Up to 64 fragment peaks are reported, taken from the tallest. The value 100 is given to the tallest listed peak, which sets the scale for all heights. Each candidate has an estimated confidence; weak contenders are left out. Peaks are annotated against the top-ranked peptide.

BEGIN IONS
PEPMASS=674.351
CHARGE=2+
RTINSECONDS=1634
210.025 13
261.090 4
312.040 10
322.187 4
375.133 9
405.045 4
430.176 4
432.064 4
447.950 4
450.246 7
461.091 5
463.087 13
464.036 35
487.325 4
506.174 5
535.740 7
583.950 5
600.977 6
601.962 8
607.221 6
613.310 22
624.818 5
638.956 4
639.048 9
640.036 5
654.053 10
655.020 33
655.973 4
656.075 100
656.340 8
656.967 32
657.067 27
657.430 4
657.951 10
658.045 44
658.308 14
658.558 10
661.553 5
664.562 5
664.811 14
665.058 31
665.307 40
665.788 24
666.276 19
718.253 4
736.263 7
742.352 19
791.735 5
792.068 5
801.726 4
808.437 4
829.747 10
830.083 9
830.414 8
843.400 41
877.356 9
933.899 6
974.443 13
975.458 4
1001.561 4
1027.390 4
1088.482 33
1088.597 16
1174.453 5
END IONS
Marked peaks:
- y4, 487.325
- y6, 657.430
- y9, 1001.561
- y10, 1088.597
- y11(2+), 624.818
- b4-H2O, 430.176
Shortlist:
1. VC(+57.02)STNEGLLNIK | 90%
Modifications: carbamidomethylation on C2
Chemical formula: C56H98N16O20S
Share of listed intensity explained: 4%
Bonds covered: 5 of 11
Residues the ladder does not order: T4-E6, G7-L8, L9-K12

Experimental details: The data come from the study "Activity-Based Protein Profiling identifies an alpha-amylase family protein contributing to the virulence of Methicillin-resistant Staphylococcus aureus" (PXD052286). Sample from Staphylococcus aureus. Conditions of this sample: strain: USA300 JE2; material: cells; medium: tryptic soy agar with 100 mM MgCl2; time: 24 h growth; extract: streptavidin enrichment of probe-labelled proteins. Enzyme: trypsin. For these measurements the instrument was LTQ Orbitrap and fragmentation was done by CID.